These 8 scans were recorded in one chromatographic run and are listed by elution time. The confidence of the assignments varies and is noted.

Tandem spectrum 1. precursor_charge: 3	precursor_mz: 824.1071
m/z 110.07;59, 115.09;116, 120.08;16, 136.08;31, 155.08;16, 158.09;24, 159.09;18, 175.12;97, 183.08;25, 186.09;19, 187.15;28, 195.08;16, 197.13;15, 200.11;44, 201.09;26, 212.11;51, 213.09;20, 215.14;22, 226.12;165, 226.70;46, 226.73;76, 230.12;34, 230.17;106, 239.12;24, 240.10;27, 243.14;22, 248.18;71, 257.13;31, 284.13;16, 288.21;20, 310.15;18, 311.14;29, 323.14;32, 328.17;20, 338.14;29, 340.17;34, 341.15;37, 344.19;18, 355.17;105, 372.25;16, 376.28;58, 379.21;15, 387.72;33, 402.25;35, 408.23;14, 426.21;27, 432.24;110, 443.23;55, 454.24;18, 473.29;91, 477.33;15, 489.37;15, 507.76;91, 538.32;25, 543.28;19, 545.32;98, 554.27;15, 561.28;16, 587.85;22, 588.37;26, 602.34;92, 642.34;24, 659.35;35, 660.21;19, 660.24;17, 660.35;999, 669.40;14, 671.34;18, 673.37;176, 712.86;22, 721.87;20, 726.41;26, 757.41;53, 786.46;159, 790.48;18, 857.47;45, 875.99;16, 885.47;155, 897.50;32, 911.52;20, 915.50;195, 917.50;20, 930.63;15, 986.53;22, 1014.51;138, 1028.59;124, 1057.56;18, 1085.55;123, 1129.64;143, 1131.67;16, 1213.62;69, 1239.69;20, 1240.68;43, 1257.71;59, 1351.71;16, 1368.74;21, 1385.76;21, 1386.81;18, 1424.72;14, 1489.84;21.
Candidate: [TMT6plex]-SDIDPQEAQQTLEIAEANLR
Chance of being right: 0.99
Competing matches: nothing close
Fragment matches: 158.09: y1-NH3+ | 175.12: y1+ | 183.08: internal-EA-H2O | 186.09: internal-AN | 187.15: internal-TL-CO | 197.13: internal-TL-H2O | 200.11: internal-AQ | 201.09: internal-EA | 212.11: internal-QT-H2O | 213.09: internal-DP | 215.14: internal-TL | 226.12: internal-PQ | 230.12: internal-QT | 230.17: tag ion | 243.14: internal-LE | 257.13: internal-QQ | 288.21: y2+ | 328.17: internal-AQQ | 341.15: internal-DPQ | 344.19: internal-TLE | 355.17: internal-PQE | 402.25: y3+ | 426.21: internal-PQEA | 432.24: b2+ | 454.24: internal-IDPQ | 473.29: y4+ | 545.32: b3+ | 554.27: internal-PQEAQ | 602.34: y5+ | 642.34: b4-H2O+ | 660.35: b4+ | 673.37: y6+ | 757.41: b5+ | 786.46: y7+ | 857.47: y15++ | 885.47: b6+ | 897.50: y8-H2O+ | 915.50: y8+ | 986.53: a7+ | 1014.51: b7+ | 1028.59: y9+ | 1057.56: a8+ | 1085.55: b8+ | 1129.64: y10+ | 1213.62: b9+ | 1239.69: y11-H2O+ | 1240.68: y11-NH3+ | 1257.71: y11+ | 1368.74: y12-NH3+ | 1385.76: y12+ | 1424.72: b11-H2O+

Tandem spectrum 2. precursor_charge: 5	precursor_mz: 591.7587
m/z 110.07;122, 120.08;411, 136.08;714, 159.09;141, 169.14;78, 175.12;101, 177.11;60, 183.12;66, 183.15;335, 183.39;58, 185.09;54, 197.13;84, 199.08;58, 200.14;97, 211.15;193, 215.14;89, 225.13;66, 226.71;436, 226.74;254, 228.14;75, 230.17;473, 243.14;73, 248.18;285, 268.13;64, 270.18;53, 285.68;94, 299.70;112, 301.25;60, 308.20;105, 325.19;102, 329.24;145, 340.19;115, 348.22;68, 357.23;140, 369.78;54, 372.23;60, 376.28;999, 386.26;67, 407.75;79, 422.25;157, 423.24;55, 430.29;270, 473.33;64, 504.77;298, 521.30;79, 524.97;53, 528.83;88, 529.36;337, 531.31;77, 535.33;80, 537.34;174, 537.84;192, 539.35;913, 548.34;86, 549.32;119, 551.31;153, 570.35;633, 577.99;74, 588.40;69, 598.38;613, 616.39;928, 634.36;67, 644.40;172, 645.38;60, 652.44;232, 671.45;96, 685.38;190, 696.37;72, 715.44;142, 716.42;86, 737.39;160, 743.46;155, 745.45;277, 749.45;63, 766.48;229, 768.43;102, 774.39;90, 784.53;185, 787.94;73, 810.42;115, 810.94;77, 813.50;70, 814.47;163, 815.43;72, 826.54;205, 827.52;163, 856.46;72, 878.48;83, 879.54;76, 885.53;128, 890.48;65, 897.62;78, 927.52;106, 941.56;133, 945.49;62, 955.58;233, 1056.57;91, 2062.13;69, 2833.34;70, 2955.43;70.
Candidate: [TMT6plex]-VTVSPIELEDPK[TMT6plex]DPPLNLYK[TMT6plex]
Chance of being right: 0.99
Competing matches: nothing close
Fragment matches: 136.08: Y immonium | 230.17: tag ion | 270.18: y2++ | 301.25: a1+ | 308.20: internal-PPL | 325.19: internal-PLN | 329.24: b1+ | 340.19: internal-PIE | 376.28: y1+ | 422.25: internal-PPLN | 423.24: internal-PPLN iso1 | 430.29: b2+ | 528.83: y7-NH3++ | 529.36: b3+ | 535.33: internal-PPLNL | 537.34: y7++ | 537.84: y7++ iso1 | 539.35: y2+ | 548.34: y10+++ | 570.35: internal-DPK[TMT6plex] | 588.40: a4+ | 598.38: b4-H2O+ | 616.39: b4+ | 652.44: y3+ | 685.38: internal-DPK[TMT6plex]D | 749.45: y4-NH3+ | 766.48: y4+ | 813.50: y10-NH3++ | 826.54: b6+ | 941.56: b13++ | 955.58: b7+

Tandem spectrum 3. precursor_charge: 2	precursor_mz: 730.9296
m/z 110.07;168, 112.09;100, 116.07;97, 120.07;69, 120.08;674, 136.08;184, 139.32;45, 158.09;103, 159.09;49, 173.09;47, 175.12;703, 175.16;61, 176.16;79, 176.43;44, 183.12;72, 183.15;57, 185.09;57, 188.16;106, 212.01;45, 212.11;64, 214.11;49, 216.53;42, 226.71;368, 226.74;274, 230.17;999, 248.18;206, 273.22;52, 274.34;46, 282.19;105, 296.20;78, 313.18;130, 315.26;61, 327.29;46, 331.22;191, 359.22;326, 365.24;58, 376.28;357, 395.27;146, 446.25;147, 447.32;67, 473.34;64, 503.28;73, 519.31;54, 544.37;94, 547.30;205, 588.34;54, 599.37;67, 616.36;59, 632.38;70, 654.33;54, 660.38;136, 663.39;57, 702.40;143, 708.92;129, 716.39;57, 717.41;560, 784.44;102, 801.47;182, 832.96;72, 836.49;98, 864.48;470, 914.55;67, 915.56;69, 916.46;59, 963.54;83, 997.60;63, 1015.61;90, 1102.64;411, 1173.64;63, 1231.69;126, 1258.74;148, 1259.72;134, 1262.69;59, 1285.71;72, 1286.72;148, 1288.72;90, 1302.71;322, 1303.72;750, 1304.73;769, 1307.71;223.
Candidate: [TMT6plex]-ESTLGFVD[Dehydrated]LLR
Chance of being right: 0.85
Competing matches: nothing close
Fragment matches: 112.09: R-NH3 immonium | 120.08: F immonium | 158.09: y1-NH3+ | 175.12: y1+ | 230.17: tag ion | 331.22: a1+ | 359.22: b1+ | 446.25: b2+ | 519.31: a3+ | 547.30: b3+ | 632.38: a4+ | 660.38: b4+ | 717.41: b5+ | 784.44: y7-NH3+ | 801.47: y7+ | 836.49: a6+ | 864.48: b6+ | 914.55: y8+ | 915.56: y8+ iso1 | 963.54: b7+ | 997.60: y9-H2O+ | 1015.61: y9+ | 1102.64: y10+ | 1173.64: b9+ | 1258.74: a10+ | 1259.72: a10+ iso1 | 1286.72: b10+

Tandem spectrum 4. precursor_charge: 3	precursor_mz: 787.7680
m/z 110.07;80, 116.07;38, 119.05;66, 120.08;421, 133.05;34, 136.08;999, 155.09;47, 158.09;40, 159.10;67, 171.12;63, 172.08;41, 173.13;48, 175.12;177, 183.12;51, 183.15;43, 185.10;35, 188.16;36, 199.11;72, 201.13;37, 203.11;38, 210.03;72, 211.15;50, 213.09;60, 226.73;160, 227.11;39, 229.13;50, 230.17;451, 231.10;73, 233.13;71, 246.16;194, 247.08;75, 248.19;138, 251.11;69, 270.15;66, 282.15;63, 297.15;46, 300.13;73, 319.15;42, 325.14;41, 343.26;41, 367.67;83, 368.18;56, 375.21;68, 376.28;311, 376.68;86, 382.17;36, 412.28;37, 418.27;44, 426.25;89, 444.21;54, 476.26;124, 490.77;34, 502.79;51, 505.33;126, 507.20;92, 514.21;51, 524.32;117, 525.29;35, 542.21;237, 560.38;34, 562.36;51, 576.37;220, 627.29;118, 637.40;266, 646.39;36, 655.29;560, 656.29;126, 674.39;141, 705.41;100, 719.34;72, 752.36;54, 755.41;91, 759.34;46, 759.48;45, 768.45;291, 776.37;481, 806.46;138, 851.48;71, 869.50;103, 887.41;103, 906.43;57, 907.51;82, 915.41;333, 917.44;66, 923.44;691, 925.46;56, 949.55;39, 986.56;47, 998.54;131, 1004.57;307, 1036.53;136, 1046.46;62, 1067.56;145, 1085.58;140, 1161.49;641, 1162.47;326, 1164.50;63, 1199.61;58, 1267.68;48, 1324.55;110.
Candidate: [TMT6plex]-FFLMTESISAPTTEAEK[TMT6plex] picked at isotope +1
Chance of being right: 0.99
Competing matches: nothing close
Fragment matches: 120.08: F immonium | 230.17: tag ion | 270.15: internal-APT | 376.28: y1+ | 502.79: y7++ | 505.33: y2+ | 524.32: b2+ | 576.37: y3+ | 637.40: b3+ | 705.41: y4+ | 768.45: b4+ | 806.46: y5+ | 851.48: b5-H2O+ | 869.50: b5+ | 907.51: y6+ | 986.56: y7-H2O+ | 998.54: b6+ | 1004.57: y7+ | 1067.56: b7-H2O+ | 1085.58: b7+ | 1267.68: b9-H2O+

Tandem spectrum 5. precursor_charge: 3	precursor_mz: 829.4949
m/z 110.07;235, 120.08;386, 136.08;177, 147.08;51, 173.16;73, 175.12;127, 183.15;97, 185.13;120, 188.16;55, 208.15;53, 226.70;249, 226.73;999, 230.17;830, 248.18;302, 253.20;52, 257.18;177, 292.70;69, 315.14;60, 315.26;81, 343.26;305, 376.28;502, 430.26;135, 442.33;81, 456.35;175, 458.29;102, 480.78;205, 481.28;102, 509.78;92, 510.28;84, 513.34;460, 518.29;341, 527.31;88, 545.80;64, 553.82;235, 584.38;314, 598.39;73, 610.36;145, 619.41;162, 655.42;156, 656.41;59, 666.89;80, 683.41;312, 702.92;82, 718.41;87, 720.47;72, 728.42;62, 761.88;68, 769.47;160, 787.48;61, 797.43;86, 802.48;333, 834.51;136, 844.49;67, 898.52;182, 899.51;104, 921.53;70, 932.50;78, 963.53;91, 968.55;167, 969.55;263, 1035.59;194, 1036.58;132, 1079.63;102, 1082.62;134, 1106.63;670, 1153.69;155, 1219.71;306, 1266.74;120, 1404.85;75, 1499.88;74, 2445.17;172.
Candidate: [TMT6plex]-LIYTNSGGAILALAENAAHK[TMT6plex] picked at isotope +1
Chance of being right: 0.99
Competing matches: nothing close
Fragment matches: 110.07: H immonium | 136.08: Y immonium | 185.13: internal-AI | 230.17: tag ion | 257.18: y2++ | 292.70: y3++ | 315.14: internal-AEN | 315.26: a1+ | 343.26: b1+ | 376.28: y1+ | 456.35: b2+ | 513.34: y2+ | 584.38: y3+ | 619.41: b3+ | 655.42: y4+ | 720.47: b4+ | 769.47: y5+ | 834.51: b5+ | 898.52: y6+ | 969.55: y7+ | 1035.59: b8+ | 1036.58: b8+ iso1 | 1106.63: b9+ | 1153.69: y9+ | 1219.71: b10+ | 1499.88: b13-NH3+

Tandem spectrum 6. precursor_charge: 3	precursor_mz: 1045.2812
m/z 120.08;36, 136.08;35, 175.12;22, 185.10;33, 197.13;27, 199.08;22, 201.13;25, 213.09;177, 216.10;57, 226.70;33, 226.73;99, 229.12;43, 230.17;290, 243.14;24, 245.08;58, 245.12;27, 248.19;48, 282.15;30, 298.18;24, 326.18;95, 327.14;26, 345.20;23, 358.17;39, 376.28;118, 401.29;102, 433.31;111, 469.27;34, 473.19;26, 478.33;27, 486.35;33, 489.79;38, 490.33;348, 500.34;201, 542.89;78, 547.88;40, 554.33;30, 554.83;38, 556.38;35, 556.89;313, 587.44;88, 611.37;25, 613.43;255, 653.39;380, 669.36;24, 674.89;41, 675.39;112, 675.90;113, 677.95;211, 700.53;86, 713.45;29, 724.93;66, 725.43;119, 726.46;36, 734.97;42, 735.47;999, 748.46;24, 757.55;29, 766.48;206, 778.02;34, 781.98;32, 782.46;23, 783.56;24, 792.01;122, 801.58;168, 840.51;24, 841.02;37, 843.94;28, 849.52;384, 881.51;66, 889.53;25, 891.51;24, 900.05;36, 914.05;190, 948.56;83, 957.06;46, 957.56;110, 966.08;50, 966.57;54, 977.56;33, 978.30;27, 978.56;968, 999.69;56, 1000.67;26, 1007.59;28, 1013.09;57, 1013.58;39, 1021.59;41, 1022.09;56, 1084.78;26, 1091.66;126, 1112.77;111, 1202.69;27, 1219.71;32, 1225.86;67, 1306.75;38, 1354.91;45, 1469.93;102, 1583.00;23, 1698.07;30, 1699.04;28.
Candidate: [TMT6plex]-K[TMT6plex]LTPTLLEDIDESQLPDIYGGK[TMT6plex] picked at isotope +1
Chance of being right: 0.99
Competing matches: nothing close
Fragment matches: 136.08: Y immonium | 185.10: internal-PD-CO | 201.13: internal-DI-CO | 213.09: internal-PD | 216.10: internal-SQ | 229.12: internal-DI | 230.17: tag ion | 243.14: internal-LE | 245.08: internal-ED | 326.18: internal-LPD | 358.17: internal-LED | 376.28: y1+ | 401.29: b3++ | 433.31: y2+ | 473.19: internal-EDID | 489.79: y7++ | 490.33: y3+ | 500.34: b5++ | 547.88: b6-H2O++ | 554.33: internal-PTLLE | 556.89: b6++ | 587.44: b1+ | 613.43: b7++ | 653.39: y4+ | 669.36: internal-PTLLED | 677.95: b8++ | 700.53: b2+ | 726.46: b9-H2O++ | 735.47: b9++ | 766.48: y5+ | 783.56: b3-H2O+ | 792.01: b10++ | 801.58: b3+ | 840.51: b11-H2O++ | 841.02: b11-NH3++ | 849.52: b11++ | 881.51: y6+ | 914.05: b12++ | 948.56: b13-H2O++ | 957.56: b13++ | 978.56: y7+ | 999.69: b5+ | 1021.59: b14++ | 1022.09: b14++ iso1 | 1084.78: a6+ | 1091.66: y8+ | 1112.77: b6+ | 1202.69: y9-NH3+ | 1219.71: y9+ | 1225.86: b7+ | 1306.75: y10+ | 1469.93: b9+ | 1583.00: b10+

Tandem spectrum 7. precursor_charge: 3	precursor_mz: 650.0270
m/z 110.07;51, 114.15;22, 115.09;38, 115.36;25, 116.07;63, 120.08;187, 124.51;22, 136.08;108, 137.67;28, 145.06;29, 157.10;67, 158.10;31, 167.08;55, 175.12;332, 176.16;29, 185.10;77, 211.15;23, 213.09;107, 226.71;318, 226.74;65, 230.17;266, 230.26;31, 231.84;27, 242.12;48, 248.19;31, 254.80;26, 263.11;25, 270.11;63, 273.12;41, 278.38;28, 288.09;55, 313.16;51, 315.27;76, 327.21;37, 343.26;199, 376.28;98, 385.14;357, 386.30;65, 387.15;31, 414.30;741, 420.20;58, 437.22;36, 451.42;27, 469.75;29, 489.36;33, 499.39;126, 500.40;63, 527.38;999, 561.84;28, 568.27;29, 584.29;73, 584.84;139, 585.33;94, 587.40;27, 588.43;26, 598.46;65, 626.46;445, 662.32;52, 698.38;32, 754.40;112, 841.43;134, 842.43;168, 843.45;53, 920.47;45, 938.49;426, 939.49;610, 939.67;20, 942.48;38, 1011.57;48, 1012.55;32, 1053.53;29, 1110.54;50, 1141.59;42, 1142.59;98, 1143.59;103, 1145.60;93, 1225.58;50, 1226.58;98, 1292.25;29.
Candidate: [TMT6plex]-LALVPN[Deamidated]GDPSGLFFDR
Chance of being right: 0.90
Competing matches: nothing close
Fragment matches: 120.08: F immonium | 145.06: internal-SG | 157.10: internal-PS-CO | 158.10: y1-NH3+ | 167.08: internal-PS-H2O | 175.12: y1+ | 185.10: internal-PS | 213.09: internal-PN[Deamidated] | 230.17: tag ion | 242.12: internal-PSG | 263.11: internal-FD | 270.11: internal-PN[Deamidated]G | 273.12: y2-NH3+ | 288.09: internal-N[Deamidated]GD | 315.27: a1+ | 343.26: b1+ | 385.14: internal-PN[Deamidated]GD | 386.30: a2+ | 414.30: b2+ | 420.20: y3-NH3+ | 437.22: y3+ | 469.75: y8++ | 499.39: a3+ | 500.40: a3+ iso1 | 527.38: b3+ | 584.29: y4+ | 598.46: a4+ | 626.46: b4+ | 754.40: y6+ | 841.43: y7+ | 920.47: y8-H2O+ | 938.49: y8+ | 1110.54: y10+

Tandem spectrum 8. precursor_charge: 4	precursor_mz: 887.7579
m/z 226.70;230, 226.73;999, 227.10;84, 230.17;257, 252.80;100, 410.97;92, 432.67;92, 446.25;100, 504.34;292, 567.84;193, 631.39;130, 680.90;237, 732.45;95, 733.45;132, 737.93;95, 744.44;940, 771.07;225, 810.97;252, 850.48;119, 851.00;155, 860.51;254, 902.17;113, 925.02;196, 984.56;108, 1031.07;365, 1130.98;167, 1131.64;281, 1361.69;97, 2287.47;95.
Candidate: [TMT6plex]-SEIMSK[TMT6plex]PELFVEPDPELPLALLDQK[TMT6plex] and a sodium ion in place of a proton (+21.982 Da), position not fixed by the fragments
Chance of being right: 0.40
Competing matches: nothing close
Fragment matches: 227.10: internal-PE | 230.17: tag ion | 446.25: b2+ | 504.34: y2+ | 567.84: b6++ | 631.39: y9++ | 680.90: b8++ | 744.44: y11++ | 810.97: b10++ | 850.48: y13++ | 860.51: b11++ | 925.02: b12++ | 1031.07: b14++

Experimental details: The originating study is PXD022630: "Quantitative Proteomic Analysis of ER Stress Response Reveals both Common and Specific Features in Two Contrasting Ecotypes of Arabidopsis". Species: Arabidopsis thaliana. The sample: material: whole seedlings. The sample was digested using trypsin. The instrument in this experiment was Q Exactive; ions were fragmented by HCD.